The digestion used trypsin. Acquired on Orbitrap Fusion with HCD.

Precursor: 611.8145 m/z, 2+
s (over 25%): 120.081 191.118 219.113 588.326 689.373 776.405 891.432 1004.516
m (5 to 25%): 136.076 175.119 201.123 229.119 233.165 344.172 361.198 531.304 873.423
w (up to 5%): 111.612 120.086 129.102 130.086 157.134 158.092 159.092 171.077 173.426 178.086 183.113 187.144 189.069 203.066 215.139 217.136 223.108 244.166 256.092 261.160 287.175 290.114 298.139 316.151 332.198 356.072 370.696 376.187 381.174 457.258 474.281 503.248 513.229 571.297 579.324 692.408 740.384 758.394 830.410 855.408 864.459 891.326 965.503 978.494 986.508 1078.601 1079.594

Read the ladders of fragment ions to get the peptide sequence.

Precursor (2+) at m/z 611.8145: neutral mass 1221.614 Da.

The y-ion series, read from the C-terminus, with a start of 19.018 (water plus a proton):
y1 175.119: +156.101 = R
y2 361.198: +186.079 = W
y3 474.281: +113.083 = L/I
y4 531.304: +57.023 = G
y5 588.326: +57.022 = G
y6 689.373: +101.047 = T
y7 776.405: +87.032 = S
y8 891.432: +115.027 = D
y9 1004.516: +113.084 = L/I
Between the last y ion and the whole peptide (MH+): 218.11 = a gap consistent with A + F

b-ion ladder, read starting at the N-terminus, from a single proton (1.007):
b2 219.113: +218.106 = a gap consistent with A + F
b3 332.198: +113.085 = L/I

Together the steps give [218.106]LDSTGGLWR, with each open stretch written as its mass. L is written for L/I.

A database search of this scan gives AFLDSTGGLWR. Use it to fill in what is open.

AF weighs 218.106, for the gap of 218.106.
Total: 1221.614 Da calculated, 1221.614 Da from the precursor.

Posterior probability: 99%
Peak assignments: 120.08 immonium F, 158.09 y1-NH3+, 159.09 immonium W, 175.12 y1+, 191.12 a2+, 201.12 internal-LD-CO, 203.07 internal-DS, 219.11 b2+, 229.12 internal-LD, 233.17 internal-FL-CO, 261.16 internal-FL, 298.14 internal-LDS-H2O, 316.15 internal-LDS, 332.20 b3+, 344.17 y2-NH3+, 361.20 y2+, 376.19 internal-FLD, 457.26 y3-NH3+, 474.28 y3+, 531.30 y4+, 571.30 y5-NH3+, 588.33 y5+, 689.37 y6+, 758.39 y7-H2O+, 776.41 y7+, 873.42 y8-H2O+, 891.43 y8+, 986.51 y9-H2O+, 1004.52 y9+